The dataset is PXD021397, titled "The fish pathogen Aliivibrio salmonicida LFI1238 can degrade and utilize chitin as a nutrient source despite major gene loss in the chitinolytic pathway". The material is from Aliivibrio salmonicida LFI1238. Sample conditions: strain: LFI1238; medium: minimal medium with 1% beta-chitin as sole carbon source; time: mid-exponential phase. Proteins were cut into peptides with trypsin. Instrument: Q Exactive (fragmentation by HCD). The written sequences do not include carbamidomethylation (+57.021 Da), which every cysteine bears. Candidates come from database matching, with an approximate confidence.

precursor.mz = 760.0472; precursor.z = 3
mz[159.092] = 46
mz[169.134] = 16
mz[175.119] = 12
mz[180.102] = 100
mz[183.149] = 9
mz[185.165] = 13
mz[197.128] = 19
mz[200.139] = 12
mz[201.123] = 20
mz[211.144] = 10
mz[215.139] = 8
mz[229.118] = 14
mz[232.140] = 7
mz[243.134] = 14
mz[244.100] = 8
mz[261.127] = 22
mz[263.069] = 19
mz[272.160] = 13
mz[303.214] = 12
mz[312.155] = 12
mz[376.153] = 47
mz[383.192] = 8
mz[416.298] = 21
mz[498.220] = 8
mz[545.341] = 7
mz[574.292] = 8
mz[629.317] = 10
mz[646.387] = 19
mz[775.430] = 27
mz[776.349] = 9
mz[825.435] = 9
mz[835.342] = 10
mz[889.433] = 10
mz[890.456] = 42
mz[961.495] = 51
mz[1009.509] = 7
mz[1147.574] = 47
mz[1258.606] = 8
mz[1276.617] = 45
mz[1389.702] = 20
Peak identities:
159.092	Imm-W
197.128	b2-CH4SO
200.139	y3-NH3++
201.123	internal DL-CO
215.139	internal LE-CO
229.118	internal DL
243.134	internal LE
261.127	b2
263.069	internal M[Oxidation]D
272.160	internal TGL
303.214	y2
312.155	b3-CH4SO
376.153	b3
416.298	y3
545.341	y4
574.292	y9++
646.387	y5
775.430	y6
776.349	b7
825.435	b8-CH4SO
889.433	b8
890.456	y7
961.495	y8
1009.509	y17++
1147.574	y9
1258.606	y10-H2O
1276.617	y10
1389.702	y11
ID: LM[Oxidation]DLETGLIEWADETEIRK
P(correct): 0.99
Modified residues: oxidation on M2
Monoisotopic mass: 2277.1199 Da
Error: -0.0 ppm
Cleavages seen: 13 of 18
Measured neutral mass: 2277.120 Da